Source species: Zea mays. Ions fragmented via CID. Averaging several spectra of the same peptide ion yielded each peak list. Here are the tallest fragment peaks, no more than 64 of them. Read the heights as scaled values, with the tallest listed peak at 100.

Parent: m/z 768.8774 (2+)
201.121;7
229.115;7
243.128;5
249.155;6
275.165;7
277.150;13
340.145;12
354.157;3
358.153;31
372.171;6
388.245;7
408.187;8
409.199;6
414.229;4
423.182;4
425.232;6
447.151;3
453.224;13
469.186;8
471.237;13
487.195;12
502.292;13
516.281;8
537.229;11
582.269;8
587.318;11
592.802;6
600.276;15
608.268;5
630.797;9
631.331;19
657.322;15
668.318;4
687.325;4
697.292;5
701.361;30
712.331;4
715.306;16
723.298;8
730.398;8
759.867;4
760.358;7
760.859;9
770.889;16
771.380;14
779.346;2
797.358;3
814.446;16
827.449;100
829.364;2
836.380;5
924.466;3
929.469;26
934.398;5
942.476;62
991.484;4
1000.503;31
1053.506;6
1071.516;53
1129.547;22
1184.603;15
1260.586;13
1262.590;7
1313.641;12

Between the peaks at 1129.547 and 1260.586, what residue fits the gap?
A difference of 131.039 is observed; it matches methionine (M), residue mass 131.040.

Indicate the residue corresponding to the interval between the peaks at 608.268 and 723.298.
The interval measures 115.030 and matches aspartate (D), residue mass 115.027.

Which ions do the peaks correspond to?
516.281 y4; 587.318 y5; 701.361 y6; 814.446 y7; 929.469 y8; 1000.503 y9; 1129.547 y10; 1260.586 y11; 630.797 y11^2+; 687.325 y12^2+; 277.150 b2; 408.187 b3; 537.229 b4; 608.268 b5; 723.298 b6; 836.380 b7; 249.155 a2; 759.867 parent-H2O^2+; 760.358 parent-NH3^2+; 447.151 int(MEAD); 760.859 parent-NH3^2+ isotope

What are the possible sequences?
#1 YLMEADINANNLR (99%)

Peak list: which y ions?
y4, y5, y6, y7, y8, y9, y10, y11 and y12.

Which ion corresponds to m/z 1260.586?
At m/z 1260.586: y11, corresponding to the last 11 residues (MEADINANNLR), charge 1+.

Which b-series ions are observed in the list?
b2, b3, b4, b5, b6 and b7.